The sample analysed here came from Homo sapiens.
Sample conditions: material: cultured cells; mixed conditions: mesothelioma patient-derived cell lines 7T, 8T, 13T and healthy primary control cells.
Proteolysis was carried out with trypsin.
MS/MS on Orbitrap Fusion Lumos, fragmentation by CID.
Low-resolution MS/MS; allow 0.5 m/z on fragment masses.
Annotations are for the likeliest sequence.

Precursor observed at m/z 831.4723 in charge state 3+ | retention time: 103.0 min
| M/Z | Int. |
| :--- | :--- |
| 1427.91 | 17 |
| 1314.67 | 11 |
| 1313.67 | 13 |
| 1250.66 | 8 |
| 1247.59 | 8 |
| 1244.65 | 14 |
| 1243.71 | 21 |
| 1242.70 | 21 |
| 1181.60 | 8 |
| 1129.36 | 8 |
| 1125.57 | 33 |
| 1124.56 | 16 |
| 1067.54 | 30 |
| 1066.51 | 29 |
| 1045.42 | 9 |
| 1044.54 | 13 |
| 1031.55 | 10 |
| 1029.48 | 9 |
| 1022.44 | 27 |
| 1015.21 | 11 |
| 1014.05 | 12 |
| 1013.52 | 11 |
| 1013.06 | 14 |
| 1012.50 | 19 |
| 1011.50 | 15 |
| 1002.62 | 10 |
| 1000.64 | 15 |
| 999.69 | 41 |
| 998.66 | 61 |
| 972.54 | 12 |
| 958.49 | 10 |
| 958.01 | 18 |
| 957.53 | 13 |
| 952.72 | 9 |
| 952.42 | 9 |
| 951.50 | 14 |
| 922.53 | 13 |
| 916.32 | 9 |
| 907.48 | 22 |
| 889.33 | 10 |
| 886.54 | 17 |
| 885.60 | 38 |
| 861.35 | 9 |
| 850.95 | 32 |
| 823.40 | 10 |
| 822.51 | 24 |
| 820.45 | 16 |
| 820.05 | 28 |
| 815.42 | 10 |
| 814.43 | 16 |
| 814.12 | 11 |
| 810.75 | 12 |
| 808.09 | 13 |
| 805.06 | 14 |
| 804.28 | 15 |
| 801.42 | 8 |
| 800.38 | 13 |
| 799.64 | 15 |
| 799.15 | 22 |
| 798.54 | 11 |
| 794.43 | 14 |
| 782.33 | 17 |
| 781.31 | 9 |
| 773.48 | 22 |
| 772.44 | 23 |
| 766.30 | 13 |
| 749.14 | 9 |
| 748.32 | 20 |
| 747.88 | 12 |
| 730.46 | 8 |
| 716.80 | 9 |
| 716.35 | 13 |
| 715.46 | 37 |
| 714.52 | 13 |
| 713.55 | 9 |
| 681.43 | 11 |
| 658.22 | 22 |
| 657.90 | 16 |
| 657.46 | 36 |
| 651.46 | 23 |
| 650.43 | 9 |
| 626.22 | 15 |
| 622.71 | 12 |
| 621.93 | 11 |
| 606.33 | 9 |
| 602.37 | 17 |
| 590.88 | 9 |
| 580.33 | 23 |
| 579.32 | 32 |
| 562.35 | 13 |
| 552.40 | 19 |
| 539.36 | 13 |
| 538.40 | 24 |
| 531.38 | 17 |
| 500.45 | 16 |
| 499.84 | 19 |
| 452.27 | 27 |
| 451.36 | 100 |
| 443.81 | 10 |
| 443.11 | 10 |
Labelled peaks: {"451.36": "y1 +K[+304.2071]", "579.32": "y2 +Q", "650.43": "y3 +A", "822.51": "y5 +GD", "951.50": "y6 +E", "1066.51": "y7 +D", "1250.66": "y9 +AL", "747.88": "y11 2+ +N[+0.9840]E", "531.38": "b2 +[+304.2071]-IL", "602.37": "b3 +A", "715.46": "b4 +I", "772.44": "b5 +G", "885.60": "b6 +L", "998.66": "b7 +I", "1242.70": "b9 +N[+0.9840]E", "621.93": "b9 2+", "657.46": "b10 2+ +A", "957.53": "b16 2+", "562.35": "y2-NH3", "452.27": "y1 13C", "716.35": "b4 13C", "823.40": "y5 13C", "886.54": "b6 13C", "952.42": "y6 13C", "999.69": "b7 13C"}
Top hit: [+304.2071]-ILAIGLIN[+0.9840]EALDEGDAQK[+304.2071] (strong)
PTMs: a TMTpro tag on the N-terminus, deamidation on N8 and a TMTpro tag on K18
Precursor error: -3.2 ppm
Matched intensity: 37%
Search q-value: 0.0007
Protein match: Ras GTPase-activating-like protein IQGAP1 (IQGAP1, P46940)
Location: 539-556
Organism: Homo sapiens
Neutral mass: 2491.395 Da